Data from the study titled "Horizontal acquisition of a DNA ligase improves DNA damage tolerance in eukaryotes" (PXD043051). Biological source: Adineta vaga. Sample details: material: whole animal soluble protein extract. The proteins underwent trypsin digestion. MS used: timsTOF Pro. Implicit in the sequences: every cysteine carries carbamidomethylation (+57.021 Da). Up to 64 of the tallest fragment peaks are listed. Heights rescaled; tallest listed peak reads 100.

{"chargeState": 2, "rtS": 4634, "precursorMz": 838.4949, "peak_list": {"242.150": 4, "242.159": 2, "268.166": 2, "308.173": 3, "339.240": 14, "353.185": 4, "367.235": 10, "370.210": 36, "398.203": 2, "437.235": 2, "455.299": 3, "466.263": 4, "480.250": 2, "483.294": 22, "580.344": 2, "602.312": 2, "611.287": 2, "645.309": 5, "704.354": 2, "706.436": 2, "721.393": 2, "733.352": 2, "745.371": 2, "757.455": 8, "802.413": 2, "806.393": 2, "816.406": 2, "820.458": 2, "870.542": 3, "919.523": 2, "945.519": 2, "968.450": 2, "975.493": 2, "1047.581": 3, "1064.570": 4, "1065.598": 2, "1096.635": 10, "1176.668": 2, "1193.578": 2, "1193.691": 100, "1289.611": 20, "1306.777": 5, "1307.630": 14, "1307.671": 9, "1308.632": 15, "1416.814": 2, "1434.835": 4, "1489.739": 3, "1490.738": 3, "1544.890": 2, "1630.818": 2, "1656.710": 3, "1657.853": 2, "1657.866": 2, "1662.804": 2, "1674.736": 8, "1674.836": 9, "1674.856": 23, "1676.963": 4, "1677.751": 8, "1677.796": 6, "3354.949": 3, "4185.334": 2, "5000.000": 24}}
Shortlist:
  IQQLPPEIGNLVNLK (90%)
Modifications: none
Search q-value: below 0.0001
Precursor neutral mass: 1674.975 Da
Peak assignments:
757.455	y7
870.542	y8
1096.635	y10
1193.691	y11
1306.777	y12
1434.835	y13
242.150	b2
370.210	b3
483.294	b4
580.344	b5
919.523	b8
455.299	y4-H2O
1176.668	y11-NH3
1416.814	y13-H2O
1544.890	y14-H2O
353.185	b3-NH3
466.263	b4-NH3